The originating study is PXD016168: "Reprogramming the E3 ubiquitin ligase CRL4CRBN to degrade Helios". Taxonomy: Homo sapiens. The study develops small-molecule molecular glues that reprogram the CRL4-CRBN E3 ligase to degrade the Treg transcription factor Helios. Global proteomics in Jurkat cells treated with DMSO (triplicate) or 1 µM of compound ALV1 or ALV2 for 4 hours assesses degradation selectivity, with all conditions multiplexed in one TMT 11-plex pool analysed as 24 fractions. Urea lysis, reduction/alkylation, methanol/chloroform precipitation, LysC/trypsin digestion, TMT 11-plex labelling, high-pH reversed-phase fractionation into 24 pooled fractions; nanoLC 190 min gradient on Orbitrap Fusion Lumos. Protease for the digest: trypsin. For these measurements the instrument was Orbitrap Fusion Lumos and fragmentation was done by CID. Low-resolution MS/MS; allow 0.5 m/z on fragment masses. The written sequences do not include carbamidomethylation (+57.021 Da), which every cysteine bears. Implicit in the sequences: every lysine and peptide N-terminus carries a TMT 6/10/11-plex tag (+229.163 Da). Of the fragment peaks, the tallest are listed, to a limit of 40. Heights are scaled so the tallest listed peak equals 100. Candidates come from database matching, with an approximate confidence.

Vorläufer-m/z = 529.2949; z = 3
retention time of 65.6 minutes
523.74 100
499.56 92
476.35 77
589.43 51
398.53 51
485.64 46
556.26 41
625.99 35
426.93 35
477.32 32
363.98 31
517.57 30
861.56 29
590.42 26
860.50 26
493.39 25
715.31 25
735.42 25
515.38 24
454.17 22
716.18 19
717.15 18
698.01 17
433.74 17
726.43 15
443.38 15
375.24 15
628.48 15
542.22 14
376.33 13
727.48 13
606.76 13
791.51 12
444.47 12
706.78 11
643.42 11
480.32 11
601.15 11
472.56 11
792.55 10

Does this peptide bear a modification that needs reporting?
No, none.

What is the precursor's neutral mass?
Using (m/z − 1.00728) × 3, the mass is 1584.863 Da.

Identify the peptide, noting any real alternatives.
1. VNLSGCHLTSLR	99%

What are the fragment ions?
| m/z | ion |
|---|---|
| 363.98 | y6++ |
| 375.24 | y3 |
| 443.38 | b2 |
| 472.56 | y8++ |
| 476.35 | y4 |
| 477.32 | y4 iso1 |
| 499.56 | b7++ |
| 589.43 | y5 |
| 590.42 | y5 iso1 |
| 643.42 | b4 |
| 726.43 | y6 |
| 860.50 | b6 |

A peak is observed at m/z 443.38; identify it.
m/z 443.38 represents b2, namely the first 2 residues (VN), charge 1+.